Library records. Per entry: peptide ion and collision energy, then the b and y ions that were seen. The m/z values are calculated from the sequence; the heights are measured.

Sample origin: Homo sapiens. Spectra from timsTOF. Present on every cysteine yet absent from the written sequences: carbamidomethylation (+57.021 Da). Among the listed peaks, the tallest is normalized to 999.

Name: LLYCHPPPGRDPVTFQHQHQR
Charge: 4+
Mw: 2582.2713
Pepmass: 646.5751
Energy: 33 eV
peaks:
1) mz:390.239 intensity:580 id:b3
2) mz:440.236 intensity:293 id:y3
3) mz:441.221 intensity:512 id:b7^2
4) mz:541.268 intensity:524 id:y8^2
5) mz:568.295 intensity:999 id:y4
6) mz:639.329 intensity:231 id:y10^2
7) mz:687.328 intensity:256 id:b5
8) mz:705.354 intensity:194 id:y5
9) mz:751.882 intensity:481 id:b13^2
10) mz:833.413 intensity:331 id:y6
11) mz:851.930 intensity:531 id:y14^2
12) mz:900.456 intensity:362 id:y15^2
13) mz:939.970 intensity:718 id:b16^2
14) mz:948.982 intensity:643 id:y16^2
15) mz:980.481 intensity:225 id:y7

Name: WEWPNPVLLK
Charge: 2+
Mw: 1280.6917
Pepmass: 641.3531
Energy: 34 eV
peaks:
1) mz:316.129 intensity:464 id:b2
2) mz:373.281 intensity:359 id:y3
3) mz:502.208 intensity:556 id:b3
4) mz:569.402 intensity:528 id:y5
5) mz:683.445 intensity:394 id:y6
6) mz:780.498 intensity:999 id:y7
7) mz:966.577 intensity:429 id:y8
8) mz:1095.620 intensity:183 id:y9
9) mz:1135.594 intensity:70 id:b9

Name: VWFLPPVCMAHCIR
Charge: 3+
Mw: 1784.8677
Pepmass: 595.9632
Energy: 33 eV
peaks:
1) mz:286.155 intensity:614 id:b2
2) mz:433.223 intensity:999 id:b3
3) mz:585.293 intensity:418 id:y4
4) mz:620.791 intensity:614 id:y10^2
5) mz:787.370 intensity:467 id:y6

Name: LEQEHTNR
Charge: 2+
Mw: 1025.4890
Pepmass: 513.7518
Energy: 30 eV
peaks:
1) mz:243.134 intensity:744 id:b2
2) mz:390.210 intensity:926 id:y3
3) mz:527.268 intensity:248 id:y4
4) mz:637.294 intensity:999 id:b5
5) mz:656.311 intensity:627 id:y5
6) mz:784.370 intensity:751 id:y6
7) mz:913.412 intensity:255 id:y7

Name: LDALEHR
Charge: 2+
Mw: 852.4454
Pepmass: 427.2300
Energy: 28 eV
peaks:
1) mz:229.118 intensity:490 id:b2
2) mz:300.155 intensity:916 id:b3
3) mz:312.178 intensity:601 id:y2
4) mz:441.220 intensity:620 id:y3
5) mz:554.305 intensity:943 id:y4
6) mz:625.342 intensity:916 id:y5
7) mz:679.341 intensity:712 id:b6
8) mz:740.369 intensity:999 id:y6

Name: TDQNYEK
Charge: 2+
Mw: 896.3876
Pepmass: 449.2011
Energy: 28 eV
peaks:
1) mz:217.082 intensity:487 id:b2
2) mz:439.219 intensity:688 id:y3
3) mz:459.183 intensity:999 id:b4
4) mz:553.262 intensity:395 id:y4
5) mz:622.247 intensity:823 id:b5
6) mz:681.320 intensity:554 id:y5
7) mz:796.347 intensity:697 id:y6

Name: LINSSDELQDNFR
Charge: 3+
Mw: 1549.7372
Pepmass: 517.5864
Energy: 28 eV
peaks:
1) mz:227.175 intensity:518 id:b2
2) mz:551.257 intensity:302 id:y4
3) mz:562.254 intensity:275 id:y9^2
4) mz:662.792 intensity:999 id:y11^2
5) mz:719.334 intensity:472 id:y12^2

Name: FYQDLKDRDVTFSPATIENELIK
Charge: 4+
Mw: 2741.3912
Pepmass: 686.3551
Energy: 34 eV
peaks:
1) mz:373.281 intensity:539 id:y3
2) mz:429.750 intensity:559 id:y7^2
3) mz:439.198 intensity:66 id:b3
4) mz:480.274 intensity:559 id:y8^2
5) mz:502.324 intensity:243 id:y4
6) mz:554.225 intensity:131 id:b4
7) mz:564.319 intensity:250 id:y10^2
8) mz:616.366 intensity:348 id:y5
9) mz:640.817 intensity:394 id:b10^2
10) mz:667.309 intensity:315 id:b5
11) mz:745.409 intensity:493 id:y6
12) mz:764.875 intensity:164 id:b12^2
13) mz:795.404 intensity:592 id:b6
14) mz:808.391 intensity:999 id:b13^2
15) mz:858.493 intensity:526 id:y7
16) mz:892.436 intensity:776 id:b15^2
17) mz:959.541 intensity:670 id:y8
18) mz:1030.578 intensity:572 id:y9
19) mz:1127.631 intensity:66 id:y10

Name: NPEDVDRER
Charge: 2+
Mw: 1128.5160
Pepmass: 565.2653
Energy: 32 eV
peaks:
1) mz:304.162 intensity:644 id:y2
2) mz:341.146 intensity:173 id:b3
3) mz:456.173 intensity:380 id:b4
4) mz:460.263 intensity:454 id:y3
5) mz:555.241 intensity:322 id:b5
6) mz:575.290 intensity:289 id:y4
7) mz:670.268 intensity:925 id:b6
8) mz:674.358 intensity:545 id:y5
9) mz:789.385 intensity:165 id:y6
10) mz:826.369 intensity:471 id:b7
11) mz:955.412 intensity:999 id:b8

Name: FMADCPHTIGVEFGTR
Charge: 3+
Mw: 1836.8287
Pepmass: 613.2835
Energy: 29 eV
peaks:
1) mz:279.116 intensity:364 id:b2
2) mz:465.180 intensity:410 id:b4
3) mz:558.793 intensity:692 id:y10^2
4) mz:607.320 intensity:343 id:y11^2
5) mz:609.299 intensity:287 id:y5
6) mz:687.335 intensity:328 id:y12^2
7) mz:708.367 intensity:400 id:y6
8) mz:744.849 intensity:405 id:y13^2
9) mz:765.389 intensity:277 id:y7
10) mz:780.367 intensity:999 id:y14^2
11) mz:845.887 intensity:559 id:y15^2
12) mz:878.473 intensity:149 id:y8
13) mz:979.521 intensity:528 id:y9
14) mz:1213.632 intensity:292 id:y11
15) mz:1373.663 intensity:143 id:y12

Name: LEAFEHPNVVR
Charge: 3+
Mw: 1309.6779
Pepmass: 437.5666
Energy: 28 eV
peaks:
1) mz:487.299 intensity:801 id:y4
2) mz:499.264 intensity:842 id:y8^2
3) mz:519.256 intensity:495 id:b9^2
4) mz:534.783 intensity:710 id:y9^2
5) mz:584.352 intensity:974 id:y5
6) mz:599.304 intensity:644 id:y10^2
7) mz:721.410 intensity:999 id:y6
8) mz:850.453 intensity:149 id:y7
9) mz:997.521 intensity:165 id:y8

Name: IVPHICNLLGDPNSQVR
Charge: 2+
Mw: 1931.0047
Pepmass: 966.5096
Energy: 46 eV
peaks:
1) mz:447.271 intensity:376 id:b4
2) mz:560.355 intensity:744 id:b5
3) mz:700.374 intensity:482 id:y6
4) mz:720.386 intensity:411 id:b6
5) mz:815.401 intensity:397 id:y7
6) mz:834.429 intensity:425 id:b7
7) mz:872.422 intensity:858 id:y8
8) mz:947.513 intensity:71 id:b8
9) mz:985.506 intensity:468 id:y9
10) mz:1117.619 intensity:361 id:b10
11) mz:1212.633 intensity:255 id:y11
12) mz:1232.646 intensity:999 id:b11
13) mz:1372.664 intensity:361 id:y12
14) mz:1485.748 intensity:503 id:y13
15) mz:1622.807 intensity:149 id:y14

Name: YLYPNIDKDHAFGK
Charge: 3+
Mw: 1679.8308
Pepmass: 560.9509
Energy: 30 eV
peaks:
1) mz:277.155 intensity:307 id:b2
2) mz:351.203 intensity:646 id:y3
3) mz:401.714 intensity:450 id:y7^2
4) mz:422.240 intensity:320 id:y4
5) mz:440.218 intensity:405 id:b3
6) mz:459.227 intensity:59 id:y8^2
7) mz:504.263 intensity:588 id:b8^2
8) mz:515.769 intensity:568 id:y9^2
9) mz:559.299 intensity:215 id:y5
10) mz:561.777 intensity:196 id:b9^2
11) mz:572.791 intensity:477 id:y10^2
12) mz:621.317 intensity:999 id:y11^2
13) mz:674.326 intensity:594 id:y6
14) mz:702.849 intensity:548 id:y12^2
15) mz:759.391 intensity:764 id:y13^2
16) mz:802.421 intensity:215 id:y7
17) mz:917.448 intensity:542 id:y8
18) mz:1030.532 intensity:72 id:y9
19) mz:1144.575 intensity:235 id:y10
20) mz:1241.627 intensity:91 id:y11